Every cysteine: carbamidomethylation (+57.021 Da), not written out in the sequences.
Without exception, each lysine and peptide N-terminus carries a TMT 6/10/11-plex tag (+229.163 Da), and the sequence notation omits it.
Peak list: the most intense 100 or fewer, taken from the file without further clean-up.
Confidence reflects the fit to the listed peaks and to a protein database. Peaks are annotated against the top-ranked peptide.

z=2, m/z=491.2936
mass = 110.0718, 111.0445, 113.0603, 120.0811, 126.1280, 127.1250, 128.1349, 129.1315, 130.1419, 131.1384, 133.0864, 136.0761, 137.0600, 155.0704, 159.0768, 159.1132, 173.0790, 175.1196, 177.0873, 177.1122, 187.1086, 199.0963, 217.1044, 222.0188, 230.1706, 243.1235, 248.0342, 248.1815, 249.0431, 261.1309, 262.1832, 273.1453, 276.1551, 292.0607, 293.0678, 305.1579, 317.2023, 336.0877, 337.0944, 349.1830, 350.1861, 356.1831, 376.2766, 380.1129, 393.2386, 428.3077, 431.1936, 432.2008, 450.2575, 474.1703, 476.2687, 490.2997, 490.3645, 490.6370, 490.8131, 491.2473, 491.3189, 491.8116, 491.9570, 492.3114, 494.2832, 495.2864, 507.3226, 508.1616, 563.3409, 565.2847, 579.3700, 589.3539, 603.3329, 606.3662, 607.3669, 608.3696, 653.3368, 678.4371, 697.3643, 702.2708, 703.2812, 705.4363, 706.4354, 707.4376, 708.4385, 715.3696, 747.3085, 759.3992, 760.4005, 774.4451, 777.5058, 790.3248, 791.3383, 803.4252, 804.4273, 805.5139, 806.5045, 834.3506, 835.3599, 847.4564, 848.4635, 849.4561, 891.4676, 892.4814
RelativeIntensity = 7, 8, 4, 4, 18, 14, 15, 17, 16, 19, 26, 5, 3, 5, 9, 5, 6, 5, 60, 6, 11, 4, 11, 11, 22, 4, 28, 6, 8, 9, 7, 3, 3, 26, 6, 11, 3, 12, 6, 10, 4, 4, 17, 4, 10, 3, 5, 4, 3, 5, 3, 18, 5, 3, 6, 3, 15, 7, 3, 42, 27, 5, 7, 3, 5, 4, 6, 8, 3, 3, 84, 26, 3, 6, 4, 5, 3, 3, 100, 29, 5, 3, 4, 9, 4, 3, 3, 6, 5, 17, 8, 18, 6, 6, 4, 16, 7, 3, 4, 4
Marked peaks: 177.0873 [y2 +SA], 276.1551 [y3 +V], 589.3539 [y6 +TIV], 393.2386 [b1 +Y], 494.2832 [b2 +T], 607.3669 [b3 +I], 706.4354 [b4 +V], 805.5139 [b5 +V], 159.0768 [y2-H2O], 476.2687 [b2-H2O], 579.3700 [a3], 678.4371 [a4], 777.5058 [a5], 136.0761 [imm(Y)], 230.1706 [tag ion], 126.1280 [reporter], 127.1250 [reporter], 128.1349 [reporter], 129.1315 [reporter], 130.1419 [reporter], 131.1384 [reporter], 495.2864 [b2 M+1], 608.3696 [b3 M+1], 707.4376 [b4 M+1], 708.4385 [b4 M+2]
Likeliest peptide: YTIVVSA, moderate, 80%
Measured neutral mass: 980.573 Da

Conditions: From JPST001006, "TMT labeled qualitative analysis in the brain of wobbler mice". Sample from Mus musculus. Experimental condition: material: brain; tmt mix: wobbler and wild type; fraction: 12. Digestion protease: trypsin. Spectra were acquired on Q Exactive.